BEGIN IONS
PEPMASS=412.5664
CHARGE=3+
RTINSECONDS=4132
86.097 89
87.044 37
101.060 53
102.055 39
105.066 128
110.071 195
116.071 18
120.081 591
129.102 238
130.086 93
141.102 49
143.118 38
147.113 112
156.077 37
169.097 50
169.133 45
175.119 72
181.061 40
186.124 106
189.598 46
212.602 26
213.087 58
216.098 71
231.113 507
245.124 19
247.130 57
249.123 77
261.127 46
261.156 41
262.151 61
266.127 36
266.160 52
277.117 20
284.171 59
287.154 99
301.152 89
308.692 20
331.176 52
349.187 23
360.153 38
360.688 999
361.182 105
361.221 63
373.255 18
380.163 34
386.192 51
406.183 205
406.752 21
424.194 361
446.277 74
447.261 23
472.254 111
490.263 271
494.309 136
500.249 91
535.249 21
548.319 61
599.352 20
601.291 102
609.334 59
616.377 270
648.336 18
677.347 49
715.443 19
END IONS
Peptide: HQGTPVGLK[+57.0215]NK
How sure: fairly confident
Mods: carbamidomethylation on K9 | Molecular formula: C53H90N18O16 | Calculated monoisotopic mass: 1234.6782 Da | Error: -0.7 ppm | Bond coverage: 8 of 10 | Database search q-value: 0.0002 | Precursor neutral mass: 1234.677 Da | Stretches of unproven order: H1-Q2, G3-T4
Peak annotations:
- 147.113: y1
- 261.156: y2
- 446.277: y3
- 616.377: y5
- 308.692: y5 2+
- 715.443: y6
- 406.752: y7 2+
- 266.127: b2
- 424.194: b4
- 212.602: b4 2+
- 261.127: b5 2+
- 677.347: b7
- 129.102: y1-H2O
- 130.086: y1-NH3
- 599.352: y5-NH3
- 406.183: b4-H2O
- 86.097: immonium L/I
- 110.071: immonium H

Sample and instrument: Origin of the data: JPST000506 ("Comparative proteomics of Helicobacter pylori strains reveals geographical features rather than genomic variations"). Conditions of this sample: organism: Helicobacter pylori. The protease here was trypsin.